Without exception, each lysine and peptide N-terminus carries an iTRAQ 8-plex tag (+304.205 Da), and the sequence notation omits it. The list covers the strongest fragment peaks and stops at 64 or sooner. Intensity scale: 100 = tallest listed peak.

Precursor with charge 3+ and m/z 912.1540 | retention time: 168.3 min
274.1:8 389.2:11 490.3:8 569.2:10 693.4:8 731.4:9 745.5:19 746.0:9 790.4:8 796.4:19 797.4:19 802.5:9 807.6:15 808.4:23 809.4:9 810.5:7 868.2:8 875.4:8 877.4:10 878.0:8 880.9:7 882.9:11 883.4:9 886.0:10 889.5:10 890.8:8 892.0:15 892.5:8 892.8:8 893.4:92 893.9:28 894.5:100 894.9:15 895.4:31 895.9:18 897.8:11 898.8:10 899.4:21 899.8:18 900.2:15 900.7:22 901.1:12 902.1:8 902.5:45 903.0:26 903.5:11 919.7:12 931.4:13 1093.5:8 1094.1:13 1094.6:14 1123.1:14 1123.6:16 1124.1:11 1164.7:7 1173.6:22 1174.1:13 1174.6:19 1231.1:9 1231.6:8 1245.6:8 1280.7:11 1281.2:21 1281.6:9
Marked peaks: 893.4 = b13-H2O^2+, 902.5 = b13^2+, 808.4 = y14^2+, 1173.6 = b18^2+, 1281.2 = b20^2+, 745.5 = b10^2+, 1123.1 = y19^2+ or b17^2+, 931.4 = y8, 389.2 = y3, 802.5 = y7, 731.4 = y6 or b4, 1231.1 = b19^2+, 490.3 = y4 or b2, 274.1 = y2, 1245.6 = y11, 1164.7 = b18-H2O^2+
Peptide call: GQLQM[+15.9949]IQEQISNLEAQITDVR, probability 0.90
Mods: oxidation on M5; Elemental formula: C108[13C]7H196N33[15N]O40S; Error: +4.7 ppm; Share of listed intensity explained: 31%; Backbone bonds with an ion: 7 of 20; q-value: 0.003; Organism: Homo sapiens; Observed mass: 2733.440 Da

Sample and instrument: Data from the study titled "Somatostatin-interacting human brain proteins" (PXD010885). The sample is from Homo sapiens. Sample conditions: material: brain frontal lobe extract; clinical group: non-dementia postmortem; extract: streptavidin affinity capture eluate with biotinylated somatostatin peptide baits; mixed baits: SST28, SST14, SST14Δ7–10 control. The peptides come from proteins digested with trypsin. Instrument = Orbitrap Fusion ETD; fragmentation = CID. Fragment masses are of low resolution, good to about 0.5 m/z.